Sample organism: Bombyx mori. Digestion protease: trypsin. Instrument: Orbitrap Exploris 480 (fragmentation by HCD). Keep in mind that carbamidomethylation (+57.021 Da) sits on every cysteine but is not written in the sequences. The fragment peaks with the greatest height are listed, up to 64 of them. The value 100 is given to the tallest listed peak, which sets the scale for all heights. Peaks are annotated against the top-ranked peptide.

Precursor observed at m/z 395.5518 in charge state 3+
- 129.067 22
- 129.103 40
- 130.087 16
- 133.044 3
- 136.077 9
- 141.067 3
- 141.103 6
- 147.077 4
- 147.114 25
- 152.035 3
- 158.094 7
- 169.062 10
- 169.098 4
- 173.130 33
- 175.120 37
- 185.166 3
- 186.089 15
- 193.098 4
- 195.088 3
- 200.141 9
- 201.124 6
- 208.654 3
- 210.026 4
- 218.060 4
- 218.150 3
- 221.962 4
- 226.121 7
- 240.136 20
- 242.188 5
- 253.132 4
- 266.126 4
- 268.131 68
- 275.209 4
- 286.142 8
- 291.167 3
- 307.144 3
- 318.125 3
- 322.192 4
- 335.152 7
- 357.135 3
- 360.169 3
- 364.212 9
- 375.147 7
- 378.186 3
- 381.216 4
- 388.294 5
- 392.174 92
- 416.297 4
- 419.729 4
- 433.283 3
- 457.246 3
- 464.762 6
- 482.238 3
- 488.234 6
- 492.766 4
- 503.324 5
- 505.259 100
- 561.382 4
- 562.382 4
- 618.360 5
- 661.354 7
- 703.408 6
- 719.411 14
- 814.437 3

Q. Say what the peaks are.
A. 158.094 = y1-17 | 173.130 = a2 | 175.120 = y1 | 200.141 = y3-17(2+) | 201.124 = b2 | 208.654 = y3(2+) | 416.297 = y3 | 419.729 = y7-18(2+) | 457.246 = y8(2+) | 492.766 = y9(2+) | 618.360 = y5 | 719.411 = y6

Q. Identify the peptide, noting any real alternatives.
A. SLAGHTSDLKR [0.98]

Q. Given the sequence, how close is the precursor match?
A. Expected m/z 395.5509; deviation +2.2 ppm.